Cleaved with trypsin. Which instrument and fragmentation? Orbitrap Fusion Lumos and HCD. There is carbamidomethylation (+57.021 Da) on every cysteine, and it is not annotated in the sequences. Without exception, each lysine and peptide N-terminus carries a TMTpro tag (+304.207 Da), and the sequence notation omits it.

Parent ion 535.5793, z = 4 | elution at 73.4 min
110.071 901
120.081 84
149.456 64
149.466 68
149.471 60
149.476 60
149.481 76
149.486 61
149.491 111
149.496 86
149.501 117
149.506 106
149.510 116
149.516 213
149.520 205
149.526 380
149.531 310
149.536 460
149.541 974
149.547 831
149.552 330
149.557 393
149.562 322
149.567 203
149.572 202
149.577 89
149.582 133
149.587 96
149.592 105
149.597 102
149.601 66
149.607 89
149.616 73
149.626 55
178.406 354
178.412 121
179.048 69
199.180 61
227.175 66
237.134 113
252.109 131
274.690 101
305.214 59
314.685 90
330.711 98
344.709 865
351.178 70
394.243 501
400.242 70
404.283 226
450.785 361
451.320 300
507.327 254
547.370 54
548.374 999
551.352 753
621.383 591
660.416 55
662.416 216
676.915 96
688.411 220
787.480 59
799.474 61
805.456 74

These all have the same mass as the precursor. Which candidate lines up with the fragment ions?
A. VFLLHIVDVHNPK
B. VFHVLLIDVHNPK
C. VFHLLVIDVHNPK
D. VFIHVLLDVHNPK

Choose B, VFHVLLIDVHNPK. Matched b and y ions per candidate: 9 for A, 16 for B, 12 for C and 11 for D.

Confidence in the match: 99%
Interpreted peaks: 548.374 [y2], 110.071 [immonium H], 344.709 [b3 2+], 551.352 [b2], 621.383 [b8 2+], 394.243 [b4 2+], 450.785 [b5 2+], 451.320 [y1], 507.327 [b6 2+], 404.283 [b1], 688.411 [b3], 662.416 [y3], 252.109 [HN internal], 237.134 [HV internal], 274.690 [y2 2+], 676.915 [y9 2+], 120.081 [immonium F], 400.242 [y4 2+], 351.178 [VHN internal], 227.175 [LL internal], 799.474 [y4], 199.180 [LL-CO internal], 787.480 [b4], 305.214 [intact tag], 660.416 [a3]